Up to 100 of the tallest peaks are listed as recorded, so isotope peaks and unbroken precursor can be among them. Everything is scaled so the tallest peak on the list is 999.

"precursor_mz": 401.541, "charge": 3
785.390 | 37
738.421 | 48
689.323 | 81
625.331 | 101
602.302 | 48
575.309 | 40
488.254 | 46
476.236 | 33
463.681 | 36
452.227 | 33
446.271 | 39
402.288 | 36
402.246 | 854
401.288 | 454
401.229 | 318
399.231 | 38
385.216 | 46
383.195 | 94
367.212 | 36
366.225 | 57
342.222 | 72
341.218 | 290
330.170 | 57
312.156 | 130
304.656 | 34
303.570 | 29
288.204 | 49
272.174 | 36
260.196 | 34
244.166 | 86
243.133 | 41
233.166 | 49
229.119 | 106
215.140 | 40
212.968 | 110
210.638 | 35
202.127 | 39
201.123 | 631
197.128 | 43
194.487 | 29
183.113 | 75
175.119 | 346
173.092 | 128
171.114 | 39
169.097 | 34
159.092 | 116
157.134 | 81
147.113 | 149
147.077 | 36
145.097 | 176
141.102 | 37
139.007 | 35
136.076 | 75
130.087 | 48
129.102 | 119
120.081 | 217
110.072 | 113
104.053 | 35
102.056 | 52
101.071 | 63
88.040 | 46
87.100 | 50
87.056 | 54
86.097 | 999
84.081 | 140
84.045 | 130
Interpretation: DLTALSNM[+15.9949]PPK
Confidence: almost certain
Modifications: oxidation on M8 | Theoretical neutral mass: 1201.6013 Da | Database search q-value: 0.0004 | Residues the ladder does not order: D1-L2, A4-L5
Assigned peaks: 84.081 = Imm-K-17, 86.097 = Imm-L/I, 87.056 = Imm-N, 87.100 = Imm-L/I isotope, 88.040 = a1, 104.053 = Imm-M, 129.102 = y1-18, 130.087 = y1-17, 145.097 = int(TA-28), 147.113 = y1, 171.114 = y3^2+, 173.092 = int(TA), 197.128 = int(LT-18), 201.123 = a2, 202.127 = a2 isotope, 215.140 = int(LT), 229.119 = b2, 244.166 = y2, 312.156 = b3-18, 330.170 = b3, 341.218 = y3, 342.222 = y3 isotope, 383.195 = b4-18, 488.254 = y4, 602.302 = y5, 625.331 = y6-64, 689.323 = y6, 738.421 = y7-64, 785.390 = y7-17

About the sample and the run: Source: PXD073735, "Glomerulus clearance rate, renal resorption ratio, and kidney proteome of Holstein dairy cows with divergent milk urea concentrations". The sample was taken from Bos taurus. The digestion used trypsin. Spectra from Q Exactive HF.